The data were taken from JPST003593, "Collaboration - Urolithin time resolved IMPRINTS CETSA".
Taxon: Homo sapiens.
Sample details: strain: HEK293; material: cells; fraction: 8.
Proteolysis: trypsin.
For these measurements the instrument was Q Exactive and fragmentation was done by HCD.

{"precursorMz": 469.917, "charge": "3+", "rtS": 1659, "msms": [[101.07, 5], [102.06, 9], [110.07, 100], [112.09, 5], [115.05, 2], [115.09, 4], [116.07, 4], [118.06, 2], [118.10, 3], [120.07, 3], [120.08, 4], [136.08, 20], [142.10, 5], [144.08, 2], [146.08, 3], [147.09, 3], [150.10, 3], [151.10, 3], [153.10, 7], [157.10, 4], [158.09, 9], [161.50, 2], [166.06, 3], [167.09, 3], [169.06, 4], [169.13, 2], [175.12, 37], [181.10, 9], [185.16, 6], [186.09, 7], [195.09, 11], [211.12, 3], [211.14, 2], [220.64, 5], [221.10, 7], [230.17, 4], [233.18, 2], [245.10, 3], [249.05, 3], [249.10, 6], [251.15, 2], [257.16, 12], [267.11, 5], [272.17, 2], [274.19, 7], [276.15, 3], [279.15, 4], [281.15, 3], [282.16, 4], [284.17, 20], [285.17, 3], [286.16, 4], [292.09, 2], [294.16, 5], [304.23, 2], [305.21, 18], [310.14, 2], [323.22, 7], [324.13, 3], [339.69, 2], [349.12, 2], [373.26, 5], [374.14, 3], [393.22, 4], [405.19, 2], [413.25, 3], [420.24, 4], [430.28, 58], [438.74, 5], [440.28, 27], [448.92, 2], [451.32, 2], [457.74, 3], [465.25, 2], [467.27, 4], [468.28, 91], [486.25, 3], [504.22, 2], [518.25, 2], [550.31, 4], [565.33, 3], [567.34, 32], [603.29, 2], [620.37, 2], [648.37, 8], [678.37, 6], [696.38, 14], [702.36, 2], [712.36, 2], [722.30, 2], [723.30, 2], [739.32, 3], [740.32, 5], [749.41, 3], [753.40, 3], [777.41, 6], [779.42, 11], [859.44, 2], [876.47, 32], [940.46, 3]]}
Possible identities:
1. (tmtpro)-YPM(ox)EHGVVR | 99%
PTMs: a TMTpro tag on the N-terminus and oxidation on M3 | Chemical formula: C56[13C]7H99N15[15N]2O17S | Calculated mass: 1406.7301 Da | Intensity explained: 74% | Cleavages seen: 8 of 8 | Order not fixed by the main ion series: none
Peaks accounted for:
- y1 +R, 175.12
- y2 +V, 274.19
- y3 +V, 373.26
- y4 +G, 430.28
- y5 +H, 567.34
- y5^2+, 284.17
- y6 +E, 696.38
- y8 +PM(ox), 940.46
- b1 +(tmtpro)-Y, 468.28
- b2 +P, 565.33
- b3 +M(ox), 712.36
- b6^2+ +EHG, 518.25
- y1-17, 158.09
- y2-17, 257.16
- y4-17, 413.25
- y5-17, 550.31
- y6-18, 678.37
- y6-18^2+, 339.69
- y7-64, 779.42
- y8-64, 876.47
- b3-64, 648.37
- b4-64, 777.41
- a1, 440.28
- GV internal, 157.10
- HG-28 internal, 167.09
- HG internal, 195.09
- PM(ox) internal, 245.10
- EH-18 internal, 249.10
- EH internal, 267.11
- HGV internal, 294.16
- EHG internal, 324.13
- PM(ox)E internal, 374.14
- HGVV internal, 393.22
- imm(E), 102.06
- imm(H), 110.07
- imm(R-17), 112.09
- imm(Y), 136.08
- intact tag, 305.21